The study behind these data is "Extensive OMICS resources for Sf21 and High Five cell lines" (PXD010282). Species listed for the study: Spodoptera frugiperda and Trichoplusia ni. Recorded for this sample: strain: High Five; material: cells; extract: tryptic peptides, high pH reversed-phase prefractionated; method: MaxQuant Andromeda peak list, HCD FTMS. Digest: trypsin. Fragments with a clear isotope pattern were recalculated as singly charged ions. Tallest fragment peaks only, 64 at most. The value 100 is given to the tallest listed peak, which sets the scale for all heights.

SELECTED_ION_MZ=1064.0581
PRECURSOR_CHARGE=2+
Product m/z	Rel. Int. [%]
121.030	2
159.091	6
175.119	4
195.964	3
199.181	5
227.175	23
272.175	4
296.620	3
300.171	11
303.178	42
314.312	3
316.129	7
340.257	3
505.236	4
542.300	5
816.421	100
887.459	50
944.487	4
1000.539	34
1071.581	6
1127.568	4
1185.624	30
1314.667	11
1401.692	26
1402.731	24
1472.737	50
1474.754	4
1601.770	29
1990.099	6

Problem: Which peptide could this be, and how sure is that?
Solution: LLLWEASENALAPLTSDQR
Match probability: 99%
Next best: none

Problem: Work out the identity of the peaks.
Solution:
175.119  y1
303.178  y2
505.236  y4
816.421  y7
887.459  y8
1000.539  y9
1071.581  y10
1185.624  y11
1314.667  y12
1401.692  y13
1472.737  y14
1601.770  y15
227.175  b2
340.257  b3
1127.568  b10
199.181  a2
272.175  LW-CO internal
300.171  LW internal
316.129  WE internal
542.300  LLWE internal
159.091  immonium W

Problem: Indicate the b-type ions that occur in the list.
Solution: b2, b3 and b10.